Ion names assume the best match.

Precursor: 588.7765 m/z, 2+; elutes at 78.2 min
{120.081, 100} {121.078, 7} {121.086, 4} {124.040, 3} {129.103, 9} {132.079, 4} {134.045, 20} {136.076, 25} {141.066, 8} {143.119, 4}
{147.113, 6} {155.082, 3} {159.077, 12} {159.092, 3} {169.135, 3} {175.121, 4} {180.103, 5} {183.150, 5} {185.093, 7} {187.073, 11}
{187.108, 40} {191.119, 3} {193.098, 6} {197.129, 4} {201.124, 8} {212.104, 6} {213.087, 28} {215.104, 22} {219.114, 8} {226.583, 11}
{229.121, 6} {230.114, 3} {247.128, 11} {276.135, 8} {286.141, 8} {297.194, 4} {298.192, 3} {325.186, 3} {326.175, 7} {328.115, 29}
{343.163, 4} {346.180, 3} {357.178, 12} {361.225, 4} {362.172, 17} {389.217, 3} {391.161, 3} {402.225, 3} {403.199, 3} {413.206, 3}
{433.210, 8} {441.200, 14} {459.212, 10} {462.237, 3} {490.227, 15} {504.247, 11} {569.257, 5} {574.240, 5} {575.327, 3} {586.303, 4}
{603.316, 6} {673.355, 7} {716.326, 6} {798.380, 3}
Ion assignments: 120.081 immonium F, 121.086 immonium F isotope, 134.045 y1, 185.093 internal-DP-CO, 187.108 a2, 191.119 internal-FA-CO, 213.087 internal-DP, 215.104 b2, 219.114 internal-FA, 229.121 y2-H2O, 247.128 y2, 276.135 internal-FAG, 286.141 internal-GID, 326.175 internal-IDP, 328.115 internal-DPD, 357.178 internal-AGID, 362.172 b3, 389.217 internal-FAGI, 433.210 b4, 441.200 y4-H2O, 459.212 y4, 462.237 a5, 490.227 b5, 574.240 y5, 603.316 b6
Best hit: DVFAGIDPDLD
Confidence: 99%
Alternatives: none found
Elemental formula: C52H77N11O20
Theoretical neutral mass: 1175.5346 Da
Error: +3.2 ppm
Intensity explained: 64%
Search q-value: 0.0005
Source protein: Photosystem II CP47 reaction center protein (psbB, P56777)
Location: 477-487
Species: Arabidopsis thaliana
Observed mass: 1175.538 Da
Order taken from the database: D1-V2, P8-D9

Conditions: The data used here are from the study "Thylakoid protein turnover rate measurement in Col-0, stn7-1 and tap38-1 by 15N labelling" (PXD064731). Sample from Arabidopsis thaliana. The sample: strain: Col-0; genotype: wild type; treatment: 15N metabolic labelling. Enzyme: trypsin. The peptide ions were fragmented by HCD; the mass spectrometer was Orbitrap Exploris 240.